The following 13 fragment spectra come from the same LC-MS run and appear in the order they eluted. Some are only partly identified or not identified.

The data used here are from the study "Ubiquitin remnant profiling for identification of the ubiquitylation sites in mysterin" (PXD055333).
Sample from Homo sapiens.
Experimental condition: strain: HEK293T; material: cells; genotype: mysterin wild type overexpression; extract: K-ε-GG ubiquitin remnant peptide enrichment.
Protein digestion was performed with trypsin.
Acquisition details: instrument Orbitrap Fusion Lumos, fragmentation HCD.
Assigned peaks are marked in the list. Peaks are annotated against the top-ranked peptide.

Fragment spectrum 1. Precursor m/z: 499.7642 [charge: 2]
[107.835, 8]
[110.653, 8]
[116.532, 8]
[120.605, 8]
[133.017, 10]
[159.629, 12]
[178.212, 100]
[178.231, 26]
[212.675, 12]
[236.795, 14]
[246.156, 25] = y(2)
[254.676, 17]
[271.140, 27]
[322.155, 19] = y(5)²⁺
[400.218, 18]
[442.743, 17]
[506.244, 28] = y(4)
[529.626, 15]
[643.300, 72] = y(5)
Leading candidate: LK(gg)HMEAR (good, 95%)

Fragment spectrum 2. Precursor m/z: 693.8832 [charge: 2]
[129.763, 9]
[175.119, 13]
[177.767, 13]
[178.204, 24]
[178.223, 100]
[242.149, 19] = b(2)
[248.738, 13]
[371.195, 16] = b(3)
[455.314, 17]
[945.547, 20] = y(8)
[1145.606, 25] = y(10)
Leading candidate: IQEAGTEVVK(gg)AK (good, 85%)

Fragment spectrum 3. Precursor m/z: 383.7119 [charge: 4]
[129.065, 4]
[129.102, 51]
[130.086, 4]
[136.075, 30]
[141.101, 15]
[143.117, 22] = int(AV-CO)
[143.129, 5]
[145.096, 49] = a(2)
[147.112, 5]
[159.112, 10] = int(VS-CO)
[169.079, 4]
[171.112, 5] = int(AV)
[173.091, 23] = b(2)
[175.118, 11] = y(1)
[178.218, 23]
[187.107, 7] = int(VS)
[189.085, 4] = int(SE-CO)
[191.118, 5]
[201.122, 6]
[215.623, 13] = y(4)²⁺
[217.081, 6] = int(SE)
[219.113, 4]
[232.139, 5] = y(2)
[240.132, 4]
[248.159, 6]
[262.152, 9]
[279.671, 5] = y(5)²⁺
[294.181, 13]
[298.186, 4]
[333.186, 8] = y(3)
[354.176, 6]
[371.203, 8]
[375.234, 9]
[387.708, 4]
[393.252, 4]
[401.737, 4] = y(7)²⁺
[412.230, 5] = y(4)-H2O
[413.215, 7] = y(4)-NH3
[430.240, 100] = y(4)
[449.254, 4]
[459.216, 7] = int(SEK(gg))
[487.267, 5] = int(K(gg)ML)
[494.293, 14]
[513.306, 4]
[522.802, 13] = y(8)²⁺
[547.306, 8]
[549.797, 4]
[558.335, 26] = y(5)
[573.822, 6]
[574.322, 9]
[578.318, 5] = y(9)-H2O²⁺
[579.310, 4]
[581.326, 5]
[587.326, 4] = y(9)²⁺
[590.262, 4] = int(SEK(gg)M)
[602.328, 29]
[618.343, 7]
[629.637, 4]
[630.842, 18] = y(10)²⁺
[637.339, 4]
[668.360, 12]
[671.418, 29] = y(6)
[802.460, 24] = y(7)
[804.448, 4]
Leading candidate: TAVSEK(gg)MLKPTGR (firm, 99%)

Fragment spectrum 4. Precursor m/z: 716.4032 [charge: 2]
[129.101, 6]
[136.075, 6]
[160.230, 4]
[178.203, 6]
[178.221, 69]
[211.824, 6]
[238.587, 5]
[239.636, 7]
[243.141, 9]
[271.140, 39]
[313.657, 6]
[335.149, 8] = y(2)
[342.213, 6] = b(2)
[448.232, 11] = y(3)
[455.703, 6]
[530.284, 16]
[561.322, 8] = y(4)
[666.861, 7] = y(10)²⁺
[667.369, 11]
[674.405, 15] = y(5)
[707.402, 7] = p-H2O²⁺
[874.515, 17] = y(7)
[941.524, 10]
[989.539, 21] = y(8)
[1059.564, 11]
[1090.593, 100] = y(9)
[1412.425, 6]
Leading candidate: VK(gg)TDTVLILC(cam)R (firm, 99%)

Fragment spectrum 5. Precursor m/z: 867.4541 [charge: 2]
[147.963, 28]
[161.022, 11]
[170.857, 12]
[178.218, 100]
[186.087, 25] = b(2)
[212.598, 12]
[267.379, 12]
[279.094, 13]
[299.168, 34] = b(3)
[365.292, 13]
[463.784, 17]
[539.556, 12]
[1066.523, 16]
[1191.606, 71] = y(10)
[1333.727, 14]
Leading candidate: GQILMPNIGYGSNK(gg)K (tentative, 55%)

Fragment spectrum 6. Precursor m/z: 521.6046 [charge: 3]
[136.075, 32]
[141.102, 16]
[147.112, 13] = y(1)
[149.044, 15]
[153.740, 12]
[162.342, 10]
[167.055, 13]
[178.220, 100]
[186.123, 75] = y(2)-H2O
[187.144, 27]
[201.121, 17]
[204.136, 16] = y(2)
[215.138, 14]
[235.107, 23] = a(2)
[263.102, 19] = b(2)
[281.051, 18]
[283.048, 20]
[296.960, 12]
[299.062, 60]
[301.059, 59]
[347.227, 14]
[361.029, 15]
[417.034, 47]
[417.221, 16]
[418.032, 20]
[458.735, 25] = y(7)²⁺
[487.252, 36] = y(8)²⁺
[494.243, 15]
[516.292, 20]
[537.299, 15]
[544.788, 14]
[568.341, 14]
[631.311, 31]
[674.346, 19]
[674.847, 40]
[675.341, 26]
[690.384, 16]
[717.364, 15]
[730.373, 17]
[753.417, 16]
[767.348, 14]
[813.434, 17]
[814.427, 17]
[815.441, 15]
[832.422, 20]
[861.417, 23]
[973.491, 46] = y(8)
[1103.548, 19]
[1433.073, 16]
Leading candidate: FDITIGPK(gg)QNMGK (fair, 70%) or FDITIGPKQNMGK(gg) (speculative, 20%)
Localization is not certain.

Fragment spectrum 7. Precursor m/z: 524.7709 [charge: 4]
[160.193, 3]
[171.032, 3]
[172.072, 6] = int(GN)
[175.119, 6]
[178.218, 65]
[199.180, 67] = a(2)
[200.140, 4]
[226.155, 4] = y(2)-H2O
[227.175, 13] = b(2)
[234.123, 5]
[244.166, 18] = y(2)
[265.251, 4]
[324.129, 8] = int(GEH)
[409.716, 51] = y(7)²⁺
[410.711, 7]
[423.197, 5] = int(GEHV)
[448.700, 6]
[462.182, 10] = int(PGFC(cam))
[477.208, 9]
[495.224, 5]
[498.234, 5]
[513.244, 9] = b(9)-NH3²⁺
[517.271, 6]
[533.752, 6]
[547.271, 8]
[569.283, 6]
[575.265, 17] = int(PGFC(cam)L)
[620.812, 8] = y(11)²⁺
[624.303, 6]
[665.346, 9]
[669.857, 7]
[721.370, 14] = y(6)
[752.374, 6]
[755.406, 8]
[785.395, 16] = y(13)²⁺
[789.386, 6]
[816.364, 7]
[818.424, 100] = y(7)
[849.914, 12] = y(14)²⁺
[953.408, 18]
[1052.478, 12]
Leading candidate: LIGNESK(gg)GEHVPGFC(cam)LPK (good, 90%)

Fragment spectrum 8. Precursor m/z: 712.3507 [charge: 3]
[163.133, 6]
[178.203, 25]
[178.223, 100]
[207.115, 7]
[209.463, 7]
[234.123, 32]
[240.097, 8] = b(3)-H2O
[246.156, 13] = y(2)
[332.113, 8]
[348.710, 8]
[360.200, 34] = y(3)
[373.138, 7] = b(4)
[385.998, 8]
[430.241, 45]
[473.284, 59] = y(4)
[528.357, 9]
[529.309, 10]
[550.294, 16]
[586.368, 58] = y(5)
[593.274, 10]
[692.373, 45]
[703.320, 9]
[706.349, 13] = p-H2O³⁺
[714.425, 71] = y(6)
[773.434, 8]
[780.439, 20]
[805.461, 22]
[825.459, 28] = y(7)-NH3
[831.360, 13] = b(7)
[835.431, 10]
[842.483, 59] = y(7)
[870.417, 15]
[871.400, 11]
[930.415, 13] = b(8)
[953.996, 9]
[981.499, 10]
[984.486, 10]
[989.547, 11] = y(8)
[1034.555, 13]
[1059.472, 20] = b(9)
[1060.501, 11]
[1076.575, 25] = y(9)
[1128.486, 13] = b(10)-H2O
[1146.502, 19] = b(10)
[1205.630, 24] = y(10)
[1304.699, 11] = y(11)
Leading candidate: AADDSK(gg)EVESFQQLLNAR (firm, 99%)

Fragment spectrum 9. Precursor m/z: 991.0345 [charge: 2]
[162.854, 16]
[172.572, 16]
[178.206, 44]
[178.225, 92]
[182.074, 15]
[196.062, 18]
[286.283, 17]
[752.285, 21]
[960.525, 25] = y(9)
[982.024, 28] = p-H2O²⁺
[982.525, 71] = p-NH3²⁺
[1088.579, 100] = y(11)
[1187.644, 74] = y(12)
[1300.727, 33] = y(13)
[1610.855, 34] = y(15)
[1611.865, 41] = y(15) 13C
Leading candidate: QK(gg)YFLVGAGAIGC(cam)ELLK (good, 90%)

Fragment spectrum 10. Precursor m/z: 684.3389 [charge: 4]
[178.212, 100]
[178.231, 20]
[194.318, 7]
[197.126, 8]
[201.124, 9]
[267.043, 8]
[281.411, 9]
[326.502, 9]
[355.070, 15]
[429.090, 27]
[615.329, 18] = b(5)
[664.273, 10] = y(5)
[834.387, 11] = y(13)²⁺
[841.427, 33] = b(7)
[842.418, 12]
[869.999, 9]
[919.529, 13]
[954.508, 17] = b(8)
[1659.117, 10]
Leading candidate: RIDMVPELLSSNLC(cam)SLK(gg)C(cam)DVDR (tentative, 60%)

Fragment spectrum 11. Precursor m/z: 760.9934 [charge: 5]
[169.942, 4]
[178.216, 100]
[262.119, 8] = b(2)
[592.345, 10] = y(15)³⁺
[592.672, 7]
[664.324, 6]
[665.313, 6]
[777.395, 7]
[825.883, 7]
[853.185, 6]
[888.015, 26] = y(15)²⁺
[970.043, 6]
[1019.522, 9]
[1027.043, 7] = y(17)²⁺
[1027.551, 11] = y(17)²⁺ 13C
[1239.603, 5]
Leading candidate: FNIDGNNERPSPPPNVDYPLDGEK(gg)ILHILGSIR (tentative, 60%)

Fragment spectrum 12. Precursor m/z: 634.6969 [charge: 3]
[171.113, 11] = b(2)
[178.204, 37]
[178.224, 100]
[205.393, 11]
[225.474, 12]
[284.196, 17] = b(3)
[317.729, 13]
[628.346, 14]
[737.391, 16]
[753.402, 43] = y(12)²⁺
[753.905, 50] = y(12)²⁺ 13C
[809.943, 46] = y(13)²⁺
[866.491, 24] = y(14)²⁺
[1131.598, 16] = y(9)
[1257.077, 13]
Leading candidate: GLLINFIHHNWPSLLK (good, 90%)

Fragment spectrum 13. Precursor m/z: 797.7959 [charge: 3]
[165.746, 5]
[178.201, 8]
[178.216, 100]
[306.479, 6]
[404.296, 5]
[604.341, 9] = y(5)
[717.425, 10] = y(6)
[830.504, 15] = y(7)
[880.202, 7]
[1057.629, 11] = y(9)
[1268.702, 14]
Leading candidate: GPQLAAQNLGISLANLLLSK(gg)GAK (tentative, 55%)